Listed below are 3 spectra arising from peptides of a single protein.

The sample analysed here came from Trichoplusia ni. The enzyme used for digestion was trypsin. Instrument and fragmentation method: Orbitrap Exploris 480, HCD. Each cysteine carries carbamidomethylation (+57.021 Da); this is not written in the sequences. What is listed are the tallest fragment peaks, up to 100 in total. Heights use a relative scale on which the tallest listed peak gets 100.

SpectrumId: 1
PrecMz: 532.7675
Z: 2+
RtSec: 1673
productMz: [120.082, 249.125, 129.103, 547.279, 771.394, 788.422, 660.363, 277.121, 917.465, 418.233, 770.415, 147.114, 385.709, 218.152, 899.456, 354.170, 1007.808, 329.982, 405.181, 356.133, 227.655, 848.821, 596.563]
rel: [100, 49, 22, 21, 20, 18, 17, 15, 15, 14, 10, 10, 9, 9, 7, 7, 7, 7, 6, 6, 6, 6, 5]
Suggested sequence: FEQLEEAAK
Est. probability: 99%
Peak assignments: 120.082 [immonium F], 249.125 [a2], 129.103 [y1-H2O], 547.279 [y5], 771.394 [y7-NH3], 788.422 [y7], 660.363 [y6], 277.121 [b2], 917.465 [y8], 418.233 [y4], 770.415 [y7-H2O], 147.114 [y1], 385.709 [y7-H2O++], 218.152 [y2], 899.456 [y8-H2O], 405.181 [b3]

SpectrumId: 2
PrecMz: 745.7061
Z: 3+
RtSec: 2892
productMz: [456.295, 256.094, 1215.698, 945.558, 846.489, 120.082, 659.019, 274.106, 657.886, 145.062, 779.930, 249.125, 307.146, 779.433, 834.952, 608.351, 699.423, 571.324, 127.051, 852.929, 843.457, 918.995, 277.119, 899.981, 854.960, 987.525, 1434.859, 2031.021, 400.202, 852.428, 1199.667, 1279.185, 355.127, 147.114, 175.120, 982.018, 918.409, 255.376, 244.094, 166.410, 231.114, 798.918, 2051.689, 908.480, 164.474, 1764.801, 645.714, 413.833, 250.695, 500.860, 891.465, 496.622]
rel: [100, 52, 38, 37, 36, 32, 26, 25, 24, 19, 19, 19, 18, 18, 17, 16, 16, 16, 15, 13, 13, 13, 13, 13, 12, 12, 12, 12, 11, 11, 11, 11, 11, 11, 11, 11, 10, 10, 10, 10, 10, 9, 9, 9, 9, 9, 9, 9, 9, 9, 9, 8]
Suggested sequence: GSEFEQNEVGNVVFKDPIAR
Est. probability: 99%
Peak assignments: 456.295 [y4], 256.094 [b3-H2O], 1215.698 [y11], 945.558 [y8], 846.489 [y7], 120.082 [immonium F], 274.106 [b3], 657.886 [y12++], 145.062 [b2], 779.930 [y14++ isotope], 249.125 [internal EF-CO], 779.433 [y14++], 834.952 [y15-NH3++], 608.351 [y11++], 699.423 [y6], 571.324 [y5], 127.051 [b2-H2O], 843.457 [y15++], 277.119 [internal EF], 175.120 [y1], 244.094 [internal NE]

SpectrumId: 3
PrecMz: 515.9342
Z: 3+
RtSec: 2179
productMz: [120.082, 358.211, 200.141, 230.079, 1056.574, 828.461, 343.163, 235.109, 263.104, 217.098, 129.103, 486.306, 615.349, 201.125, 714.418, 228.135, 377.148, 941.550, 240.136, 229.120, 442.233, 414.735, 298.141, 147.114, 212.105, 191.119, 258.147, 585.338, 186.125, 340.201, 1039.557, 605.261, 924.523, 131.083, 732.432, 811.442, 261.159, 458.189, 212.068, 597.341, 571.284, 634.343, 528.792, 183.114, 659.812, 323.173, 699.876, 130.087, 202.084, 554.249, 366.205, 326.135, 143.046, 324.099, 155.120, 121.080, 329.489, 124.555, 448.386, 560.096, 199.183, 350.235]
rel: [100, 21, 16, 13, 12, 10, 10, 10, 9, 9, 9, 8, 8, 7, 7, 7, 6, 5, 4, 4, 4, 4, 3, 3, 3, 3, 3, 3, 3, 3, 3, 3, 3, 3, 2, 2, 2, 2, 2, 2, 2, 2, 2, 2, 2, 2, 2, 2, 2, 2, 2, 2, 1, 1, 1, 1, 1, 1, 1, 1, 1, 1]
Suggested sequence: FDNIDLNVEKPNK
Est. probability: 99%
Peak assignments: 120.082 [immonium F], 358.211 [y3], 200.141 [internal NI-CO], 230.079 [internal DN], 1056.574 [y9], 828.461 [y7], 343.163 [internal DNI], 235.109 [a2], 263.104 [b2], 129.103 [y1-H2O], 486.306 [y4], 615.349 [y5], 201.125 [internal ID-CO], 714.418 [y6], 228.135 [internal NI], 377.148 [b3], 941.550 [y8], 240.136 [internal EK-H2O], 229.120 [internal ID], 442.233 [internal DLNV], 414.735 [y7++], 147.114 [y1], 212.105 [internal PN], 258.147 [internal EK], 585.338 [y10++], 340.201 [y3-H2O], 1039.557 [y9-NH3], 605.261 [b5], 924.523 [y8-NH3], 131.083 [y2++], 811.442 [y7-NH3], 261.159 [y2], 458.189 [internal DNID], 597.341 [y5-H2O], 528.792 [y9++], 130.087 [y1-NH3], 202.084 [internal DN-CO]

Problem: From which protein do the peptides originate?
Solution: Kinesin-like protein KIF20B isoform X1 (LOC113499871, A0A7E5W7P1).

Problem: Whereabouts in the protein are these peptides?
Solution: GSEFEQNEVGNVVFKDPIAR (814-833), FEQLEEAAK (1023-1031), FDNIDLNVEKPNK (1085-1097).

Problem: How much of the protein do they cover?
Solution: Together they cover 42 out of 1462 residues (3%).